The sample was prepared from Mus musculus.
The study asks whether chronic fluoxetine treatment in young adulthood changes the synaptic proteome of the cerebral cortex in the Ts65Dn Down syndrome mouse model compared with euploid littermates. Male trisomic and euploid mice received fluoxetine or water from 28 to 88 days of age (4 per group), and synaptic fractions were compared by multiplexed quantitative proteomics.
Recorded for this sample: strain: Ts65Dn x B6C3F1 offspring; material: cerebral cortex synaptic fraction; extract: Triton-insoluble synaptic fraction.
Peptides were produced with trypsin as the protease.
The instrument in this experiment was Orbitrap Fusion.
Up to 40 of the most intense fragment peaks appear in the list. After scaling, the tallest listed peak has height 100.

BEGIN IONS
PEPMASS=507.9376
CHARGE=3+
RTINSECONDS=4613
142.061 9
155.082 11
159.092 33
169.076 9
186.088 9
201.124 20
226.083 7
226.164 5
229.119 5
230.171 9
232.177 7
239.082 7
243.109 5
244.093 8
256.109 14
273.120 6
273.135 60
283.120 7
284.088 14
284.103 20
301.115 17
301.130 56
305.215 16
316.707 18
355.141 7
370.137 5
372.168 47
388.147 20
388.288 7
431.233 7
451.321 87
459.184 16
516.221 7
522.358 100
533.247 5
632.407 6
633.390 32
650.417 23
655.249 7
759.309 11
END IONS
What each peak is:
  159.092 W immonium
  186.088 internal GQ
  201.124 internal DL-CO
  226.164 y1++
  229.119 internal DL
  244.093 internal QD
  273.120 internal SGQ
  273.135 a2
  283.120 b2-H2O
  284.103 b2-NH3
  301.115 internal GQD
  301.130 b2
  305.215 tag ion
  355.141 b3-NH3
  372.168 b3
  388.147 internal SGQD
  451.321 y1
  516.221 b5
  522.358 y2
  632.407 y3-H2O
  633.390 y3-NH3
  650.417 y3
  759.309 b7
Top candidate: NWASGQDLQAK(+304.21) 99%
PTMs: a TMTpro tag on K11; Calculated mass: 1520.7908 Da; Error: +0.1 ppm; Bonds covered: 7 of 10; From protein: NADH dehydrogenase [ubiquinone] 1 alpha subcomplex subunit 7 (Ndufa7, Q9Z1P6); Position in protein: 13-23; Species: Mus musculus; Observed mass: 1520.791 Da